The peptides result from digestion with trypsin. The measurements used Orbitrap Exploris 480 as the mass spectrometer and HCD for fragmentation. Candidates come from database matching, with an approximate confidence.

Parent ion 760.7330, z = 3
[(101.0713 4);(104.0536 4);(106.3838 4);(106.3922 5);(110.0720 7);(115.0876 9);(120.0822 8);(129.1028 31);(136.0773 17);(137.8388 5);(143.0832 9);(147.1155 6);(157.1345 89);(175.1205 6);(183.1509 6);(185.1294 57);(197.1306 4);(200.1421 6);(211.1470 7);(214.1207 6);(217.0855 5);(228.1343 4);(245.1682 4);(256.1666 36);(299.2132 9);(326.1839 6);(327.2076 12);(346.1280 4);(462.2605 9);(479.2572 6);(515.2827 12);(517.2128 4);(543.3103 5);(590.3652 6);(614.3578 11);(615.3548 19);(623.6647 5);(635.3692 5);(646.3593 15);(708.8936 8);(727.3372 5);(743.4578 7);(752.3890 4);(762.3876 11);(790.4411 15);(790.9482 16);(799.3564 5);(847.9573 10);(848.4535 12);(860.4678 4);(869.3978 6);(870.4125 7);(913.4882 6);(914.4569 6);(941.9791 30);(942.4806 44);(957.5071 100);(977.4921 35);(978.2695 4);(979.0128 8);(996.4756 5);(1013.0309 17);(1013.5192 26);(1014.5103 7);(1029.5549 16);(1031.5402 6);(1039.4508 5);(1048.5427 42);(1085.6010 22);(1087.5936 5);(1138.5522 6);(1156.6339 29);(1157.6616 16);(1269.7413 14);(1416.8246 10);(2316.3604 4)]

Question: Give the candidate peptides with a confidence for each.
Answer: AIAAAGMDYFLAKPVDASELAR (confident, 99%)

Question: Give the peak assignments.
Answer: [(175.1205, "y1"), (646.3593, "y6"), (860.4678, "y8"), (957.5071, "y9"), (479.2572, "y9++"), (1085.6010, "y10"), (543.3103, "y10++"), (1156.6339, "y11"), (1269.7413, "y12"), (635.3692, "y12++"), (708.8936, "y13++"), (790.4411, "y14++"), (847.9573, "y15++"), (941.9791, "y17++"), (977.4921, "y18++"), (1013.0309, "y19++"), (1048.5427, "y20++"), (185.1294, "b2"), (256.1666, "b3"), (327.2076, "b4"), (157.1345, "a2"), (115.0876, "AA-CO internal"), (143.0832, "AA internal"), (197.1306, "PV internal"), (200.1421, "AK internal"), (214.1207, "AAA internal"), (217.0855, "SE internal"), (104.0536, "immonium M"), (120.0822, "immonium F"), (136.0773, "immonium Y"), (790.9482, "y14++ isotope"), (848.4535, "y15++ isotope"), (942.4806, "y17++ isotope")]